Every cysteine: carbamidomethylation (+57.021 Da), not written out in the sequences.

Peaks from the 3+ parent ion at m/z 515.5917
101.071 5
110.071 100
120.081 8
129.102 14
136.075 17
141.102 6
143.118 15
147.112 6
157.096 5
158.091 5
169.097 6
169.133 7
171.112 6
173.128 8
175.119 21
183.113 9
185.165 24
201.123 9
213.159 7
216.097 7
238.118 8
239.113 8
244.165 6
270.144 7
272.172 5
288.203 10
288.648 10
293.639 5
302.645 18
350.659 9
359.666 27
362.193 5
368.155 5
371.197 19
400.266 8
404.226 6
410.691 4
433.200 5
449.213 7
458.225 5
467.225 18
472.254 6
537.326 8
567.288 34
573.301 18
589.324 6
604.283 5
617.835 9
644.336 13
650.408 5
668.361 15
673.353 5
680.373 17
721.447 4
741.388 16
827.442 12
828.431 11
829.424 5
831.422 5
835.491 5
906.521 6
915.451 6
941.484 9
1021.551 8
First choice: HTEVHNFIYQTR (confident)
Formula: C69H101N21O20; Monoisotopic mass: 1543.7532 Da; Precursor mass error: +0.1 ppm; Share of listed intensity explained: 48%; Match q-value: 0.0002; Neutral mass: 1543.753 Da
Labelled peaks: 175.12 [y1]; 404.23 [y3]; 567.29 [y4]; 680.37 [y5]; 827.44 [y6]; 941.48 [y7]; 239.11 [b2]; 368.16 [b3]; 467.23 [b4]; 604.28 [b5]; 302.65 [b5^2]; 359.67 [b6^2]; 433.20 [b7^2]; 158.09 [y1-NH3]; 449.21 [b4-H2O]; 293.64 [b5-H2O^2]; 350.66 [b6-H2O^2]; 101.07 [imm. Q]; 110.07 [imm. H]; 120.08 [imm. F]; 136.08 [imm. Y]

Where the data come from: The enzyme used for digestion was trypsin. For these measurements the instrument was Q Exactive HF and fragmentation was done by HCD.